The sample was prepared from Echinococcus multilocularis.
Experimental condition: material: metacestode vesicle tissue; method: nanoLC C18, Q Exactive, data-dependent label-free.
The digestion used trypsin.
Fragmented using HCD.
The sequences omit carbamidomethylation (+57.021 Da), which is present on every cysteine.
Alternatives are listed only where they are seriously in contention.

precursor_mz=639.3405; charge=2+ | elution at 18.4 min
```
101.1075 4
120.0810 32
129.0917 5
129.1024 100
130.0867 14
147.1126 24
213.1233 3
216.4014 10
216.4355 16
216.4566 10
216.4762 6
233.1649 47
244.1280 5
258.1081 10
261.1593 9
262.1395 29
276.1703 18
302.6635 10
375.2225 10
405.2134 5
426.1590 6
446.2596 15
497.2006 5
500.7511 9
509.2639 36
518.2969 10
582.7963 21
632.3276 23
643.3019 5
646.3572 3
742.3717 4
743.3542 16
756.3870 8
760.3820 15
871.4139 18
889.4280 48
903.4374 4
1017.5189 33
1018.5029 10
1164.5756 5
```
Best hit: IFKEQGEALDK
Probability correct: 99%
Not ruled out: n/a
Elemental formula: C57H92N14O19 | Calculated monoisotopic mass: 1276.6663 Da | Mass error: +0.1 ppm | Backbone bonds with an ion: 9 of 10 | Protein match: Malate dehydrogenase, cytoplasmic (EmuJ_000417100, A0A068Y451) | Location: 108-118 | Species: Echinococcus multilocularis | Observed mass: 1276.666 Da | Residues whose order the peaks leave open: G6-E7
Identified fragments:
```
101.1075 4 = immonium K
120.0810 32 = immonium F
129.0917 5 = none
129.1024 100 = y1-H2O
130.0867 14 = y1-NH3
147.1126 24 = y1
213.1233 3 = none
216.4014 10 = none
216.4355 16 = none
216.4566 10 = none
216.4762 6 = none
233.1649 47 = a2
244.1280 5 = y2-H2O
258.1081 10 = internal EQ
261.1593 9 = b2
262.1395 29 = y2
276.1703 18 = internal FK
302.6635 10 = none
375.2225 10 = y3
405.2134 5 = internal FKE
426.1590 6 = none
446.2596 15 = y4
497.2006 5 = none
500.7511 9 = y9-NH3++
509.2639 36 = y9++
518.2969 10 = b4
582.7963 21 = y10++
632.3276 23 = y6
643.3019 5 = none
646.3572 3 = b5
742.3717 4 = y7-H2O
743.3542 16 = y7-NH3
756.3870 8 = none
760.3820 15 = y7
871.4139 18 = y8-H2O
889.4280 48 = y8
903.4374 4 = none
1017.5189 33 = y9
1018.5029 10 = none
1164.5756 5 = none
```